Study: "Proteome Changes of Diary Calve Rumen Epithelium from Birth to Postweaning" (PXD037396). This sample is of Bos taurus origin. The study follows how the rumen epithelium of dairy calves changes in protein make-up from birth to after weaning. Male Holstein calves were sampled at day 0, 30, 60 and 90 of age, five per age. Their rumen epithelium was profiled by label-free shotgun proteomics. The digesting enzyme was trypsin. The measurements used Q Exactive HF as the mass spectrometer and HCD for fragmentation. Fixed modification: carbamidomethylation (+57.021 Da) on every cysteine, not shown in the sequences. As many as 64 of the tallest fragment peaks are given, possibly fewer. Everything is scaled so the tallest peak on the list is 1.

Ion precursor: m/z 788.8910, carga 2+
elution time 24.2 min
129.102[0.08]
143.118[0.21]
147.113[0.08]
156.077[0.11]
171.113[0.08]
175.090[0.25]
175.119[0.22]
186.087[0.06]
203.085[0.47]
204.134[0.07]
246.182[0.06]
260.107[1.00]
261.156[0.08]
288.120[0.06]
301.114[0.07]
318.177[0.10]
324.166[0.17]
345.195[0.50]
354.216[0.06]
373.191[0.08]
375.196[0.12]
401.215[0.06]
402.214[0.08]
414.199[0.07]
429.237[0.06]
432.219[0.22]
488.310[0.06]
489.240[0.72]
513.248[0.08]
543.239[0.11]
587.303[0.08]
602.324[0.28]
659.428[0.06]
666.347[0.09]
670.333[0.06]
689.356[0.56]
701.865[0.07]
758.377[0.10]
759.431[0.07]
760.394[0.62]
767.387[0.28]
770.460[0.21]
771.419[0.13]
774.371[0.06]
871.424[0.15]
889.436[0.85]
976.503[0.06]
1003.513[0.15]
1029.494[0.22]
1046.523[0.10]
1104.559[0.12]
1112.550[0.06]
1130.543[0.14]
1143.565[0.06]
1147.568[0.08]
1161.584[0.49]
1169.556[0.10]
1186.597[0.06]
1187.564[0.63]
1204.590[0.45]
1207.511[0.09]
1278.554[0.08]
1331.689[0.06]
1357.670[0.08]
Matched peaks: 129.102 y1-H2O, 143.118 int(GI-CO), 147.113 y1, 171.113 int(GI), 175.090 a2, 203.085 b2, 204.134 y2, 260.107 b3, 261.156 y3, 288.120 int(EAS), 318.177 y4, 345.195 a4, 373.191 b4, 375.196 y5, 432.219 y6, 489.240 y7, 513.248 b6-H2O, 602.324 y8, 670.333 b7-H2O, 689.356 y9, 760.394 y10, 871.424 y11-H2O, 889.436 y11, 1029.494 y12-NH3, 1046.523 y12, 1130.543 y13-NH3, 1147.568 y13, 1187.564 y14-NH3, 1204.590 y14, 1357.670 y16-NH3
First choice: MAGIGTR(+0.98)EASLGGGGGGK (90%)
PTMs: citrullination on R7 | Molecular formula: C63H109N21O24S | Precursor mass error: -0.0 ppm | Explained intensity: 70% | Species: Bos taurus | Measured neutral mass: 1575.767 Da